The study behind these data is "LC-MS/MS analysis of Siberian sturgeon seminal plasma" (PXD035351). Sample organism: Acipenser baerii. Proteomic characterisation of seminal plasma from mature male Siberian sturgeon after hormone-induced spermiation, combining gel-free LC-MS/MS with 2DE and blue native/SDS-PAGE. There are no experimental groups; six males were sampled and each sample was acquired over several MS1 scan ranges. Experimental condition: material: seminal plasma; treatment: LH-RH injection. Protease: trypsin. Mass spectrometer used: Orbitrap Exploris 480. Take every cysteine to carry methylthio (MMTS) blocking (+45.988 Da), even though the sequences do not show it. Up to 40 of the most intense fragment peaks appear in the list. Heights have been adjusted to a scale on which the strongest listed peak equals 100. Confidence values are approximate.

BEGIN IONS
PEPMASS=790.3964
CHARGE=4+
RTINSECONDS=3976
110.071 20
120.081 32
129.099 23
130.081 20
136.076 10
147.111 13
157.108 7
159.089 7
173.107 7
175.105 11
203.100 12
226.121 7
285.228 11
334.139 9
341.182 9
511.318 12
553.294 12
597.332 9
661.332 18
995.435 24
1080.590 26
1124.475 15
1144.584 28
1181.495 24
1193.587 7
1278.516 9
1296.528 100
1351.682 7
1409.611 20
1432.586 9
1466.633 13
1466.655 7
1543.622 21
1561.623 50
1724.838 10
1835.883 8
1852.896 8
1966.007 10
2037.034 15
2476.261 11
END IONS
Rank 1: TTFDAFPDKVAIQLNDTHPAMAIPELM[Oxidation]R, 35% / anything else, 65%
Observed mass: 3157.556 Da
Fragment ions:
mz,ion
661.332,y5+
1144.584,y10+
1724.838,y15+
1852.896,y16+
1966.007,y17+
2037.034,y18+
2476.261,y22+
203.100,b2+
1193.587,b11+
157.108,y1-H2O+
597.332,y5-CH4SO+
1080.590,y10-CH4SO+
1835.883,y16-NH3+
175.105,a2+
334.139,int. FDA
341.182,int. PDK
110.071,immonium H
120.081,immonium F